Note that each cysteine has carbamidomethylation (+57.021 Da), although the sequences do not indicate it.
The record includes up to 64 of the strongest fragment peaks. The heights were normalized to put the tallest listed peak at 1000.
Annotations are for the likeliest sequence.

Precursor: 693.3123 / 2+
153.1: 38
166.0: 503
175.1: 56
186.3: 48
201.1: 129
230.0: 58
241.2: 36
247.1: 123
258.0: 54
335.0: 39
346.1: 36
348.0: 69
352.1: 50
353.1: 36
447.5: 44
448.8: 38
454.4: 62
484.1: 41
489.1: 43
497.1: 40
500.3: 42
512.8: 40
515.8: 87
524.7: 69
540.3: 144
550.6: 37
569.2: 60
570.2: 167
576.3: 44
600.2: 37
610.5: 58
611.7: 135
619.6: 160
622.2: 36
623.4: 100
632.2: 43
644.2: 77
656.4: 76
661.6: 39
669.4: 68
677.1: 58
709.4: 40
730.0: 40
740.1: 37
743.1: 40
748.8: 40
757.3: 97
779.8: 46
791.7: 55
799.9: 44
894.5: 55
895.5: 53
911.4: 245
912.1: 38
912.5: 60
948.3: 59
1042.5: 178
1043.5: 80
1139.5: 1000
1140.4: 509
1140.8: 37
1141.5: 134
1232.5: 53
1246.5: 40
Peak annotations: 175.1 -> y1, 247.1 -> b2, 540.3 -> y4, 570.2 -> y10^2, 669.4 -> y5, 894.5 -> y8-17, 911.4 -> y8, 1042.5 -> y9, 1043.5 -> y9 isotope, 1139.5 -> y10, 1140.4 -> y10 isotope
Potential peptides:
1. VM[+15.9949]PMGNAETTYR (99%)
Calculated monoisotopic mass: 1384.6115 Da | Share of listed intensity explained: 43% | Bond coverage: 6 of 11 | Protein: Peptidase-like (Tery_1892, Q114C6) | Location: 581-592 | Neutral mass: 1384.610 Da | Residues the ladder does not order: V1-M2, G5-A7, T9-Y11

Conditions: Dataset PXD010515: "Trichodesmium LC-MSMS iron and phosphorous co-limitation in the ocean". The sample comes from Trichodesmium erythraeum IMS101. Enzymatic digestion was performed using trypsin. Run on Orbitrap Fusion. Low-resolution MS/MS; allow 0.5 m/z on fragment masses.